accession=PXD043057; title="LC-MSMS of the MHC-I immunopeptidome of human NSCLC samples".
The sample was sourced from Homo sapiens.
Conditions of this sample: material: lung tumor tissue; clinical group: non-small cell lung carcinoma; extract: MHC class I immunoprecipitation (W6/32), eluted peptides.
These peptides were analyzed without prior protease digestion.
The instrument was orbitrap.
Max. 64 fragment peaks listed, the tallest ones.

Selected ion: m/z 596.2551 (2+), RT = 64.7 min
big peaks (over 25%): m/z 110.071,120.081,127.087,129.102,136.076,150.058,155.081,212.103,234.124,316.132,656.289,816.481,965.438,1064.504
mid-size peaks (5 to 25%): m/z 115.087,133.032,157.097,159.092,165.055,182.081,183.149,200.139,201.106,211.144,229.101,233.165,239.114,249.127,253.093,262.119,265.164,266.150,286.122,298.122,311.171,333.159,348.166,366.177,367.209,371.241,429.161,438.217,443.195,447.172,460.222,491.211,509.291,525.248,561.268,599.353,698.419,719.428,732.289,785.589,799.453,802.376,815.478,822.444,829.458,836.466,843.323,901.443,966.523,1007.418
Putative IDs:
- GPMPMSMPNVM - strong
PTMs: none
Theoretical neutral mass: 1190.4956 Da
Intensity explained: 13%
Backbone bonds with an ion: 5 of 10
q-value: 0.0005
Protein match: Clathrin interactor 1 (CLINT1, Q14677)
Protein positions: 547-557
Taxon: Homo sapiens
Fragment matches: b2 = 155.08 | y1 = 150.06 | a2 = 127.09 | b7 = 732.29 | y4 = 460.22 | b3 = 286.12 | y2 = 249.13 | y4-NH3 = 443.20